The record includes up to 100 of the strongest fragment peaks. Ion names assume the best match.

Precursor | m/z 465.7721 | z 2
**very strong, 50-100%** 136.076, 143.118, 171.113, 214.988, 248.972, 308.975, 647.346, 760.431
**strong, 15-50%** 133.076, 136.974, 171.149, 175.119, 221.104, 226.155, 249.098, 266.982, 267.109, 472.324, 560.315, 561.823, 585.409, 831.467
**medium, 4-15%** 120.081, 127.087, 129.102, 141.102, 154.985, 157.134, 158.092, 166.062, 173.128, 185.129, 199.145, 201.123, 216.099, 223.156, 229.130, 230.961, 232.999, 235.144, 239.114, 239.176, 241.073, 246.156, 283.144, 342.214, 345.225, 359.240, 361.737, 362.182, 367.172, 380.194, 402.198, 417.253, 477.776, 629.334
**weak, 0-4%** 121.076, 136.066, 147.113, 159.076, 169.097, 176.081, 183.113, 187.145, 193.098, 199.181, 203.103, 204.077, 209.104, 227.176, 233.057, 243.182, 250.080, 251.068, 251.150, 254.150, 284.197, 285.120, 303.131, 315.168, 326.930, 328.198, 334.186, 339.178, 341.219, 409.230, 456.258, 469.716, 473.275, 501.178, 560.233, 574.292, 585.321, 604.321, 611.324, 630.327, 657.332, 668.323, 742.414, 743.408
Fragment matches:
  175.119 y1 +R
  246.156 y2 +A
  345.225 y3 +V
  560.315 y5 +SQ
  647.346 y6 +S
  760.431 y7 +L
  831.467 y8 +A
  171.113 b2 +VA
  284.197 b3 +L
  158.092 y1-NH3
  229.130 y2-NH3
  328.198 y3-NH3
  456.258 y4-NH3
  629.334 y6-H2O
  630.327 y6-NH3
  315.168 y6-H2O^2
  742.414 y7-H2O
  743.408 y7-NH3
  143.118 a2
  285.120 int(SSQ-H2O)
  303.131 int(SSQ)
  402.198 int(SSQV)
Best hit: VALSSQVAR
How sure: high, 99%
Alternatives: none found
Molecular formula: C39H71N13O13
Calculated monoisotopic mass: 929.5294 Da
Precursor mass error: +0.2 ppm
Bonds covered: 7 of 8
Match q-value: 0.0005
Source protein: Arginine--tRNA ligase (argS, A0A918PXF8)
Protein positions: 571-579
Taxon: Echinicola pacifica
Measured neutral mass: 929.530 Da
Order taken from the database: S5-Q6

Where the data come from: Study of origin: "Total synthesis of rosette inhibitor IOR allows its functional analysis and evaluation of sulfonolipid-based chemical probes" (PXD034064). Digestion protease: trypsin.